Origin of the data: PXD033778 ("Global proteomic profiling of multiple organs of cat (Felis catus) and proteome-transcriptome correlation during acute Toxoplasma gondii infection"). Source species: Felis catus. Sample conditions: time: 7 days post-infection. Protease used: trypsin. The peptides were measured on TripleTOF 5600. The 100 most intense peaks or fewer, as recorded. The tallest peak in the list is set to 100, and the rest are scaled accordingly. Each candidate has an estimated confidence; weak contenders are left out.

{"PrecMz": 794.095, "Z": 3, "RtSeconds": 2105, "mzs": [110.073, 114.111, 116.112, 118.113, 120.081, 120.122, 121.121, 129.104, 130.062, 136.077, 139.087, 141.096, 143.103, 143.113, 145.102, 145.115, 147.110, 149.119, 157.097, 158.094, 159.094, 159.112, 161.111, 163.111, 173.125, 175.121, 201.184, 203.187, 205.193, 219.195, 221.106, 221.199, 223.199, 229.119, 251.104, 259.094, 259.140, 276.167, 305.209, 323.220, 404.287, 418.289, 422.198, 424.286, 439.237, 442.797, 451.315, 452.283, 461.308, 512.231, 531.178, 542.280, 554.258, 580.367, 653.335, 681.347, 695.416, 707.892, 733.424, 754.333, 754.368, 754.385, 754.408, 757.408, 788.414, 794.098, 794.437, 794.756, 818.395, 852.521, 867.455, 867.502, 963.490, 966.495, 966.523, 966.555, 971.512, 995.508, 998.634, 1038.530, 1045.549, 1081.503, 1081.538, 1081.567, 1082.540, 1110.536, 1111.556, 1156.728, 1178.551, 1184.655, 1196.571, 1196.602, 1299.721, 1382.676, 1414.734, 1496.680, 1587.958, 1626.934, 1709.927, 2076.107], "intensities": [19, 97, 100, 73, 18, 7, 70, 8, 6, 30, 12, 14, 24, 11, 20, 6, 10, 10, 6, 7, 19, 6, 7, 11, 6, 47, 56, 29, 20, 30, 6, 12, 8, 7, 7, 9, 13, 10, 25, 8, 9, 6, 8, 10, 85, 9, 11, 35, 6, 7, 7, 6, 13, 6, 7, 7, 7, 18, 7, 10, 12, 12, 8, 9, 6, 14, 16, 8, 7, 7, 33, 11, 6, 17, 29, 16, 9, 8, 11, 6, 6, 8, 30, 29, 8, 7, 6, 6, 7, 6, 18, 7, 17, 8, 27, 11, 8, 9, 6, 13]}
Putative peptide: (+304.21)-FK(+304.21)NWDDVLTVDYTR (99%)
Elemental formula: C95[13C]14H166N26[15N]2O31
Explained intensity: 57%
Bond coverage: 13 of 13
Species: Felis catus
Precursor neutral mass: 2379.263 Da
Order not fixed by the main ion series: none
Peak identities: reporter = 114.111, reporter = 116.112, reporter = 118.113, reporter = 120.122, reporter = 121.121, imm(Y) = 136.077, y1-17 = 158.094, imm(W) = 159.094, y1 = 175.121, y2-17 = 259.140, y2 = 276.167, y3-17 = 422.198, a1 = 424.286, y3 = 439.237, b2^2 = 442.797, b1 = 452.283, y4 = 554.258, y5 = 653.335, b6^2 = 707.892, y6 = 754.368, b7^2 = 757.408, precursor-17^3 = 788.414, precursor^3 = 794.098, precursor^3+i = 794.437, y7 = 867.455, y8 = 966.523, b11^2 = 971.512, b3 = 998.634, y9 = 1081.567, y10-18 = 1178.551, y10 = 1196.571, b5 = 1299.721, y11 = 1382.676, b6 = 1414.734, y12 = 1496.680, b8 = 1626.934, b9-18 = 1709.927